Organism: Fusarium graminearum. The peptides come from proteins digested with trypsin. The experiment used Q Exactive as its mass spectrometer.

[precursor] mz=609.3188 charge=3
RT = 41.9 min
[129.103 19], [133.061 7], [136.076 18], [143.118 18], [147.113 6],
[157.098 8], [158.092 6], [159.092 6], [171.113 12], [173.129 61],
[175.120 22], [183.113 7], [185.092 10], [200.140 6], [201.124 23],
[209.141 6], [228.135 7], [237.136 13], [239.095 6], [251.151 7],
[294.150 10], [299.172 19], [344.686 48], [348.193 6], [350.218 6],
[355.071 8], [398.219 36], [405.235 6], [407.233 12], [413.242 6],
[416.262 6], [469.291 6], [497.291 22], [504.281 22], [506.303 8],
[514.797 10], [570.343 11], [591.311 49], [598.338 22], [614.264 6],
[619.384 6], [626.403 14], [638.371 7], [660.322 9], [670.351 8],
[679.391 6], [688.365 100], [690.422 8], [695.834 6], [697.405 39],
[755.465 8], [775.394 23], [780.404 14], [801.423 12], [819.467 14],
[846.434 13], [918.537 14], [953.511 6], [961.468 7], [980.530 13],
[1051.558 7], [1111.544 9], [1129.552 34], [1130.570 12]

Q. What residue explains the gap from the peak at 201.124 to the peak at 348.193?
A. Gap: 147.069 | Match: phenylalanine (F) | Residue mass: 147.068

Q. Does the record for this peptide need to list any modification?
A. Modifications to report: none.

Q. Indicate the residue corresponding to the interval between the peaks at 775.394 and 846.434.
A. A residue mass of 71.037, that of alanine (A), matches the observed gap of 71.040.

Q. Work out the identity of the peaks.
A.
175.120,y1 +R
504.281,y4 +SIE
591.311,y5 +S
688.365,y6 +P
344.686,y6^2
775.394,y7 +S
846.434,y8 +A
961.468,y9 +D
1129.552,y11 +PA
201.124,b2 +TV
348.193,b3 +F
598.338,b5 +LH
697.405,b6 +V
980.530,b9 +PAD
1051.558,b10 +A
158.092,y1-17
670.351,y6-18
1111.544,y11-18
183.113,b2-18
679.391,b6-18
173.129,a2
570.343,a5
157.098,int(SP-28)
185.092,int(SP)
209.141,int(HV-28)
237.136,int(HV)
251.151,int(LH)
350.218,int(LHV)
398.219,int(FLH)
497.291,int(VFLH)

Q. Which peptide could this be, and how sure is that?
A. TVFLHVPADASPSSIER
Chance of being right: 0.99

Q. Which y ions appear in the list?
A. y1, y4, y5, y6, y7, y8, y9 and y11.

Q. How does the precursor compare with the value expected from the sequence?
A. The calculated m/z comes out at 609.3196, for an error of -1.3 ppm.

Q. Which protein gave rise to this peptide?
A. Uncharacterized protein (FUG_LOCUS425985, A0A4E9EE70, Gibberella zeae), residues 201 to 217; the same sequence is also encoded elsewhere (other genes: 1).